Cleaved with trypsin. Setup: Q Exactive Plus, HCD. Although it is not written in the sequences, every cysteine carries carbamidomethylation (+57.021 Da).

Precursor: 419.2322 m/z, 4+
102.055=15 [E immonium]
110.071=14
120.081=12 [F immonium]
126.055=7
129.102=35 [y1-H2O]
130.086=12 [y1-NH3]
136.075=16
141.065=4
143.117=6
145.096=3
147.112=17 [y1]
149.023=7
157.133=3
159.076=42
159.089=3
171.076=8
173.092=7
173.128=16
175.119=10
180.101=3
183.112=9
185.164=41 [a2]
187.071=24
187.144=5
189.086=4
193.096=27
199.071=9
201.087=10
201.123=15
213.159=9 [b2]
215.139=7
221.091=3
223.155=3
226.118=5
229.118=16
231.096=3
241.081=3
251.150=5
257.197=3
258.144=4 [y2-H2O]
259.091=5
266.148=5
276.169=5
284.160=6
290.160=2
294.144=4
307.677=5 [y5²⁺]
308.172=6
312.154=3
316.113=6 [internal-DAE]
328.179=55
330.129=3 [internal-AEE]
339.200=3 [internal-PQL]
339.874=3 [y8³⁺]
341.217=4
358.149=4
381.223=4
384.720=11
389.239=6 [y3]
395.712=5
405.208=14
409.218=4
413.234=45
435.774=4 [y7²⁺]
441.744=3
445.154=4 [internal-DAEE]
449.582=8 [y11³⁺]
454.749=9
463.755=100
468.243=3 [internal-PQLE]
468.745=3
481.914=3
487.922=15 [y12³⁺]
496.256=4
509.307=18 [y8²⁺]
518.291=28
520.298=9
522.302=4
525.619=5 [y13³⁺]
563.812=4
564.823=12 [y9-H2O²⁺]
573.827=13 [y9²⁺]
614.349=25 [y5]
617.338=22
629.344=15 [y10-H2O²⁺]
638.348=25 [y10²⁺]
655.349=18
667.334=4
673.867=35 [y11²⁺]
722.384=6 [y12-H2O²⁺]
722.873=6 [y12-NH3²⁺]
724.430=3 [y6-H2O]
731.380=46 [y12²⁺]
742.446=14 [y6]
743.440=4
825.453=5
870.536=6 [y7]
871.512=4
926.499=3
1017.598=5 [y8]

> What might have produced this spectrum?
* VLDAEEFKKPQLEK - 99%

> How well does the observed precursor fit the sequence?
-2.3 ppm, based on a calculated m/z of 419.2332.

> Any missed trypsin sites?
1; cleavage was missed after K8.